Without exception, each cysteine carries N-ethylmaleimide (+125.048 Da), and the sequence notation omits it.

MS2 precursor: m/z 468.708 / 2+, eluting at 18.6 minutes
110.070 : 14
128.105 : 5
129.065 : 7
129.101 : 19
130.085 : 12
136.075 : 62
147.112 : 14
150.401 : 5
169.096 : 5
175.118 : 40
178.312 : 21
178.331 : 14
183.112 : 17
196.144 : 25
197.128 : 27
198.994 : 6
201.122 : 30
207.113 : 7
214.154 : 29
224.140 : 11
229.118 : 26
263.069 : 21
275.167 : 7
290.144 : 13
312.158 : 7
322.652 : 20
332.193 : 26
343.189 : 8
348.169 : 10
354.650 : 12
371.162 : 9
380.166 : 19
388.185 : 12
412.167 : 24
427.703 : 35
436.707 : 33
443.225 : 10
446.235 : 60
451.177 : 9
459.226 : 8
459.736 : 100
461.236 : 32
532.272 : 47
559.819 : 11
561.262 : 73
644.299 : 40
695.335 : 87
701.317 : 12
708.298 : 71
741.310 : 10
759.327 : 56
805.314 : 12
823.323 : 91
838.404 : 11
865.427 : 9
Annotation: y7 at 823.323, y5 at 561.262, y6 at 708.298, y4 at 446.235, y7-64 at 759.327, y6-64 at 644.299, y1 at 175.118, precursor-64^2 at 436.707, a2 at 201.122, b2 at 229.118, y7^2 at 412.167, y6-64^2 at 322.652, y7-64^2 at 380.166, y2 at 290.144, y7-18 at 805.314, y6^2 at 354.650
Candidate: LDM(+15.99)DGVDR
P(correct): 99%
Could also be: -
Molecular formula: C36H61N11O16S; Bonds covered: 6 of 7; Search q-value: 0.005

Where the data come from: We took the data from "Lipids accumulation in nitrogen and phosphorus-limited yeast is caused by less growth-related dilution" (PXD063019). Organisms in this study: Yarrowia lipolytica and Rhodotorula toruloides. Peptides were produced with trypsin as the protease. Fragmented using HCD.